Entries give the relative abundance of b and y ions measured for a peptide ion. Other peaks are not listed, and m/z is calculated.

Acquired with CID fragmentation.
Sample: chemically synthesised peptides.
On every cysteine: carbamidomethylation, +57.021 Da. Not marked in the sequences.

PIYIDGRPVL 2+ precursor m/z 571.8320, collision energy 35
211.144 25 b2
328.223 8 y3
328.690 3 y6²⁺
374.207 33 b3
408.224 1 b7²⁺
456.751 2 b8²⁺
466.764 3 y8²⁺
484.324 3 y4
487.292 11 b4
506.285 50 b9²⁺
523.306 1 y9²⁺
541.346 36 y5
602.318 21 b5
656.373 44 y6
769.457 36 y7
815.441 11 b7
932.520 100 y8
1011.562 2 b9
1045.604 4 y9

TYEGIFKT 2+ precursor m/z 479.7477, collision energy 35
248.160 8 y2
265.118 49 b2
283.171 1 y5²⁺
347.692 4 y6²⁺
394.161 24 b3
395.229 28 y3
420.219 36 b7²⁺
429.224 5 y7²⁺
451.182 44 b4
508.313 4 y4
564.266 25 b5
565.334 35 y5
694.377 100 y6
711.335 28 b6
839.430 39 b7
857.440 3 y7

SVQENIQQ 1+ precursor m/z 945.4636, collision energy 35
275.135 2 y2
388.219 2 y3
444.209 3 b4
502.262 5 y4
558.252 10 b5
631.305 6 y5
671.336 100 b6
759.363 22 y6
799.394 31 b7

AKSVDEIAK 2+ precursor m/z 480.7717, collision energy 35
147.113 2 y1
200.139 18 b2
218.150 2 y2
287.171 2 b3
288.155 2 y5²⁺
315.658 1 b6²⁺
331.234 4 y3
337.690 1 y6²⁺
372.200 2 b7²⁺
381.206 2 y7²⁺
386.240 4 b4
407.719 2 b8²⁺
445.253 16 y8²⁺
460.277 22 y4
501.267 15 b5
575.304 8 y5
630.309 4 b6
674.372 14 y6
743.393 9 b7
761.404 100 y7
814.430 9 b8

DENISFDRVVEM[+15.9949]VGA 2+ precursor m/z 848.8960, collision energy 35
359.120 2 b3
393.180 4 y4
472.204 3 b4
522.223 7 y5
559.236 1 b5
588.288 3 b10²⁺
621.291 3 y6
652.810 4 b11²⁺
669.840 3 y12²⁺
720.360 3 y7
726.327 100 b12²⁺
726.861 41 y13²⁺
775.861 100 b13²⁺
804.372 93 b14²⁺
821.331 2 b7
876.461 2 y8
977.432 3 b8
991.488 3 y9
1076.501 11 b9
1138.556 2 y10
1175.569 35 b10
1225.588 6 y11
1304.612 12 b11
1451.647 7 b12
1452.715 3 y13

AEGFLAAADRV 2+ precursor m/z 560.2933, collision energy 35
201.087 8 b2
258.108 9 b3
274.187 6 y2
301.666 1 y6²⁺
358.208 2 y7²⁺
389.214 27 y3
405.177 16 b4
431.743 5 y8²⁺
460.251 49 y4
501.754 100 b10²⁺
518.261 43 b5
524.775 21 y10²⁺
531.289 84 y5
589.298 37 b6
602.326 100 y6
660.335 30 b7
715.410 65 y7
731.372 17 b8
846.399 6 b9
862.478 7 y8
919.500 33 y9
1002.500 8 b10

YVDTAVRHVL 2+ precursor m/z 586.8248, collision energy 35
231.170 4 y2
263.139 10 b2
368.229 5 y3
378.166 10 b3
398.245 10 y7²⁺
455.759 34 y8²⁺
471.743 65 b8²⁺
479.214 4 b4
505.293 6 y9²⁺
521.277 100 b9²⁺
524.330 20 y4
550.251 9 b5
623.399 20 y5
649.319 4 b6
694.436 14 y6
795.484 19 y7
805.420 13 b7
910.510 46 y8
942.479 28 b8

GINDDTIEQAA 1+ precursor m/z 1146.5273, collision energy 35
515.210 2 b5
616.257 5 b6
632.325 3 y6
729.341 18 b7
858.384 15 b8
862.379 2 y8
976.422 6 y9
986.443 38 b9
1057.480 100 b10

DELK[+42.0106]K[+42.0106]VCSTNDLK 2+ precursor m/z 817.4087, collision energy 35
245.077 4 b2
260.197 3 y2
339.177 3 y6²⁺
358.161 10 b3
375.224 24 y3
399.224 9 b6²⁺
419.192 2 y7²⁺
489.267 15 y4
522.755 2 b8²⁺
528.266 29 b4
553.779 16 y9²⁺
573.279 2 b9²⁺
590.314 14 y5
638.832 50 y10²⁺
677.346 41 y6
687.814 3 b11²⁺
695.374 49 y11²⁺
698.372 40 b5
744.356 2 b12²⁺
759.895 6 y12²⁺
797.440 83 b6
837.377 100 y7
936.445 68 y8
957.471 32 b7
1044.503 10 b8
1106.551 85 y9
1145.551 8 b9
1259.594 4 b10
1276.657 12 y10
1374.621 9 b11
1487.705 24 b12

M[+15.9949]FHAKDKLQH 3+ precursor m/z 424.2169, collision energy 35
156.077 30 y1
263.161 9 y4²⁺
284.135 7 y2
295.111 5 b2
316.155 4 b5²⁺
320.674 7 y5²⁺
373.668 7 b6²⁺
384.722 7 y6²⁺
397.219 100 y3
432.170 4 b3
437.716 4 b7²⁺
488.770 41 y8²⁺
494.258 4 b8²⁺
503.207 5 b4
525.314 4 y4
558.287 36 b9²⁺
562.304 12 y9²⁺
631.302 2 b5
640.341 4 y5
746.329 4 b6

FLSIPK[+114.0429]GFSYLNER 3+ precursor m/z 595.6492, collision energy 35
261.160 15 b2
348.192 6 b3
391.196 3 y6²⁺
418.204 10 y3
461.276 5 b4
464.730 3 y7²⁺
502.782 6 b8²⁺
531.289 13 y4
546.298 2 b9²⁺
558.329 3 b5
614.309 3 y9²⁺
627.830 1 b10²⁺
662.836 92 y10²⁺
694.352 8 y5
719.378 6 y11²⁺
762.894 100 y12²⁺
781.384 10 y6
800.466 1 b6
819.436 5 y13²⁺
857.488 1 b7
928.452 1 y7
985.474 2 y8
1004.556 1 b8

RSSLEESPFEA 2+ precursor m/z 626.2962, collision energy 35
219.098 3 y2
366.166 3 y3
395.190 2 b7²⁺
443.717 5 b8²⁺
444.257 8 b4
463.219 29 y4
517.251 14 b9²⁺
550.251 18 y5
573.299 28 b5
581.772 100 b10²⁺
679.293 5 y6
702.342 22 b6
789.374 46 b7
808.336 6 y7
886.427 3 b8
1033.495 16 b9
1162.537 1 b10

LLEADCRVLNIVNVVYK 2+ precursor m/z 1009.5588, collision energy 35
310.176 13 y2
356.218 2 b3
409.245 21 y3
427.255 2 b4
508.313 7 y4
531.321 4 y9²⁺
535.787 5 b9²⁺
542.282 2 b5
592.808 16 b10²⁺
622.356 14 y5
649.350 19 b11²⁺
698.884 17 b12²⁺
702.313 1 b6
721.424 19 y6
738.921 100 y12²⁺
755.906 22 b13²⁺
796.435 12 y13²⁺
805.440 58 b14²⁺
831.953 24 y14²⁺
834.508 10 y7
854.974 5 b15²⁺
858.414 11 b7
896.475 17 y15²⁺
936.506 26 b16²⁺
948.551 20 y8
953.017 6 y16²⁺
957.482 29 b8
1061.635 6 y9
1070.566 29 b9
1160.704 7 y10
1184.609 21 b10
1297.693 31 b11
1316.805 5 y11
1396.762 37 b12
1476.836 8 y12
1510.805 14 b13
1591.862 3 y13
1609.873 28 b14
1662.900 1 y14
1708.941 48 b15
1872.005 10 b16